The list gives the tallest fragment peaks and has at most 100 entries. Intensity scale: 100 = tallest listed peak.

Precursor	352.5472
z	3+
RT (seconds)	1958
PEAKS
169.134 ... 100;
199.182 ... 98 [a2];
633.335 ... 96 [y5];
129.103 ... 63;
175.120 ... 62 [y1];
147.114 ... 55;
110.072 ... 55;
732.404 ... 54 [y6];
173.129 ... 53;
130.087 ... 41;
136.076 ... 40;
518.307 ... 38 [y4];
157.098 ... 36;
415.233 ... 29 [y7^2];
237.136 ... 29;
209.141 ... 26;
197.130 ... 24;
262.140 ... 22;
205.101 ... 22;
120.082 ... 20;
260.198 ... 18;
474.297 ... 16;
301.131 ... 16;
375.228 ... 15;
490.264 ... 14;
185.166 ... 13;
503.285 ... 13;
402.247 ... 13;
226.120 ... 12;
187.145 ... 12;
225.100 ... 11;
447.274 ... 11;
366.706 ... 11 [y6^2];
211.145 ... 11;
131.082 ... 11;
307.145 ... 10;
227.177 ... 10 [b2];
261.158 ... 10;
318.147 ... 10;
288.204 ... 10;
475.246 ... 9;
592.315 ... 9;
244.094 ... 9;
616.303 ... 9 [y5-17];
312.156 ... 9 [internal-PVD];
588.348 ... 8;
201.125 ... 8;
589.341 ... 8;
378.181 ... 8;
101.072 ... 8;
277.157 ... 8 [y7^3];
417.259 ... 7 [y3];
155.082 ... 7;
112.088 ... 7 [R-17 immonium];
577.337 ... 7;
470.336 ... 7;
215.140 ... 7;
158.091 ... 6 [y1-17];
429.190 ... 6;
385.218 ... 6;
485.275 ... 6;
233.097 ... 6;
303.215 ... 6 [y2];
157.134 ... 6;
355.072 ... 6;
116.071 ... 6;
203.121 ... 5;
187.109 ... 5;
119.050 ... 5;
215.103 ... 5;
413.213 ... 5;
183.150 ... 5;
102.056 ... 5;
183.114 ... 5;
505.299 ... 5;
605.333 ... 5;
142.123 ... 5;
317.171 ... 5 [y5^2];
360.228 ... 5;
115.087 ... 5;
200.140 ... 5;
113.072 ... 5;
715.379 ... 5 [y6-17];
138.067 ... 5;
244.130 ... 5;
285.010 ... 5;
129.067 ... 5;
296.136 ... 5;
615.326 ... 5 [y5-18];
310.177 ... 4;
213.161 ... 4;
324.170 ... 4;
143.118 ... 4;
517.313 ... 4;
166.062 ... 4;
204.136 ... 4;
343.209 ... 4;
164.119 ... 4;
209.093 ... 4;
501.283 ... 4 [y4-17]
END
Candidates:
* LIPVDTNKR (secure)
Modified residues: none; Monoisotopic mass: 1054.6135 Da; Error: +5.9 ppm; Protein match: Cox11p (COX11, Q59PA0); Location: 127-135; Organism: Candida albicans; Observed mass: 1054.620 Da

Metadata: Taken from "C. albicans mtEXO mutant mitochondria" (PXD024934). Material from Candida albicans was analysed. Sample conditions: material: isolated mitochondria; extract: FASP trypsin digest. Proteins were subjected to digestion with trypsin. Instrument: LTQ Orbitrap Elite; fragmentation: HCD.